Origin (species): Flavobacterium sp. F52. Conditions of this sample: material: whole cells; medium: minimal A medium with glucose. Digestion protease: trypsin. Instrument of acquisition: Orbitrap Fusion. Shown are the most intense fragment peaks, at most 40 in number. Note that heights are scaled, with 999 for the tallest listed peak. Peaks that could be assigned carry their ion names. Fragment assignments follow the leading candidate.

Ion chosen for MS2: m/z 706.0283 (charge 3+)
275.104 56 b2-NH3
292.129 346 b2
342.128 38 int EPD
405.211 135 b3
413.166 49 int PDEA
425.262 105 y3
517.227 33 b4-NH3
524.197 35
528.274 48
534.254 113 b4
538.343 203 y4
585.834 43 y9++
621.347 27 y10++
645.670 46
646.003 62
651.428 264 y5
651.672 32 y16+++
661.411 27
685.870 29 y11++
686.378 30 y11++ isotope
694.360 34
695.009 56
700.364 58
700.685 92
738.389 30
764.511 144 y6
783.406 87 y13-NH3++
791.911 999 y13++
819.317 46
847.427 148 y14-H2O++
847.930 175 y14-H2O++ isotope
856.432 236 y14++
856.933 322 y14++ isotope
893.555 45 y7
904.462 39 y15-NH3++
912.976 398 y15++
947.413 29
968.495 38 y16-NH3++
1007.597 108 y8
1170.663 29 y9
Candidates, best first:
1. YQIEPDEAYNEIILHIR, confident, 99%
Modifications: none | Precursor mass error: -0.3 ppm | Explained intensity: 88% | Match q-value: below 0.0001